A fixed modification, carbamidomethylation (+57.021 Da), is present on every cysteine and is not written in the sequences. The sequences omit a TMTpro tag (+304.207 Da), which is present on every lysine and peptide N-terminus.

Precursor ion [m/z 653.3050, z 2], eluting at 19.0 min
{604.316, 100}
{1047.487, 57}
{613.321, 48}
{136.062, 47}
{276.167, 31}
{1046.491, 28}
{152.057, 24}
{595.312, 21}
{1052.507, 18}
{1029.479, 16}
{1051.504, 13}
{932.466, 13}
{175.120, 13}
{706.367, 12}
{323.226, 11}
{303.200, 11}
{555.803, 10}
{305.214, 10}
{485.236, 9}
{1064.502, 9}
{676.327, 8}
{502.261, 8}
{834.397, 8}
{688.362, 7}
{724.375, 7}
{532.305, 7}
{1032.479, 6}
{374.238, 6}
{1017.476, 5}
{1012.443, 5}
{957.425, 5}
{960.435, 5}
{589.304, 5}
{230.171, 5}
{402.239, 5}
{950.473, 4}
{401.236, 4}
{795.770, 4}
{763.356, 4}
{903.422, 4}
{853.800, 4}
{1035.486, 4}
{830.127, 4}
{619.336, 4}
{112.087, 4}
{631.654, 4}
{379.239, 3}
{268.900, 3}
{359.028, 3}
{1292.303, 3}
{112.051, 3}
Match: S(ph)ASSSPETR (confidence 99%)
Chemical formula: C43[13C]7H86N13[15N]2O23P | Monoisotopic mass: 1304.5934 Da | Precursor mass error: +1.6 ppm | Bond coverage: 7 of 8 | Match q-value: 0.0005 | Source protein: Serine/arginine repetitive matrix protein 2 (SRRM2, Q9UQ35) | Residues: 1709-1717
Matched peaks:
{604.316, 100} prec-H3PO4²⁺
{1047.487, 57} ?
{613.321, 48} ?
{136.062, 47} ?
{276.167, 31} y2
{1046.491, 28} ?
{152.057, 24} ?
{595.312, 21} ?
{1052.507, 18} ?
{1029.479, 16} ?
{1051.504, 13} ?
{932.466, 13} b7-H3PO4
{175.120, 13} y1
{706.367, 12} b5-H3PO4
{323.226, 11} ?
{303.200, 11} ?
{555.803, 10} ?
{305.214, 10} cleaved tag
{485.236, 9} y4-NH3
{1064.502, 9} ?
{676.327, 8} y6
{502.261, 8} y4
{834.397, 8} y8
{688.362, 7} ?
{724.375, 7} ?
{532.305, 7} b3-H3PO4
{1032.479, 6} ?
{374.238, 6} ?
{1017.476, 5} ?
{1012.443, 5} b7-H2O
{957.425, 5} ?
{960.435, 5} ?
{589.304, 5} y5
{230.171, 5} ?
{402.239, 5} ?
{950.473, 4} ?
{401.236, 4} ?
{795.770, 4} ?
{763.356, 4} y7
{903.422, 4} ?
{853.800, 4} ?
{1035.486, 4} ?
{830.127, 4} ?
{619.336, 4} b4-H3PO4
{112.087, 4} R-NH3 immonium
{631.654, 4} ?
{379.239, 3} ?
{268.900, 3} ?
{359.028, 3} ?
{1292.303, 3} ?
{112.051, 3} ?

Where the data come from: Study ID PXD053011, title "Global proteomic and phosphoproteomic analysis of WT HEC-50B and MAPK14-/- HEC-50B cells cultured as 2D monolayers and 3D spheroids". The sample was obtained from Homo sapiens. Sample conditions: strain: HEC-50B; material: cells; time: 12 days culture; extract: phosphopeptides (Fe-NTA enrichment); mixed conditions: wild type and MAPK14 knockout, 2D monolayer and 3D spheroid; fraction: 3. Peptides were produced with trypsin as the protease. Fragmentation by HCD; spectra measured on Orbitrap Exploris 480.